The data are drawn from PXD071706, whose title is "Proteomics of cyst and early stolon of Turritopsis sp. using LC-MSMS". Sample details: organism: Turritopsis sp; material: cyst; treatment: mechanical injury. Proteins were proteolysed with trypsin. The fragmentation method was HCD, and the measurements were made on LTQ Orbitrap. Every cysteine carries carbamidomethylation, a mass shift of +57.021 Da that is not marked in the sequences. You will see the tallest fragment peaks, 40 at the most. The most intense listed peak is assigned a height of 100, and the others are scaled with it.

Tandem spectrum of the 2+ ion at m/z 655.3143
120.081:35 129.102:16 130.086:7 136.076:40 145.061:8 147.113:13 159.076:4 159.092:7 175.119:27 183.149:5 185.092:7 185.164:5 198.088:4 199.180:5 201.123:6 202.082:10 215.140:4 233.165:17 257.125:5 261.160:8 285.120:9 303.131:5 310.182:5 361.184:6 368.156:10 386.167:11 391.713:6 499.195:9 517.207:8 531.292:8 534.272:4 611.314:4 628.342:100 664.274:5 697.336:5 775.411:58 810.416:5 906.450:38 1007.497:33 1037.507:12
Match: SGGTTMFPGIADR
Probability: 0.99
Other possibilities: none found
Chemical formula: C55H88N16O19S
Monoisotopic mass: 1308.6132 Da
Precursor error: +0.6 ppm
Share of listed intensity explained: 64%
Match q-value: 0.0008
Cleavage: one end was not made by the enzyme
Fragment annotation: y1 at 175.12, y3 at 361.18, y5 at 531.29, y6 at 628.34, y7 at 775.41, y8 at 906.45, y9 at 1007.50, b2 at 145.06, b3 at 202.08, b4 at 303.13, y6-NH3 at 611.31, b4-H2O at 285.12, b5-H2O at 386.17, b6-H2O at 517.21, b7-H2O at 664.27, internal GT at 159.08, Imm-F at 120.08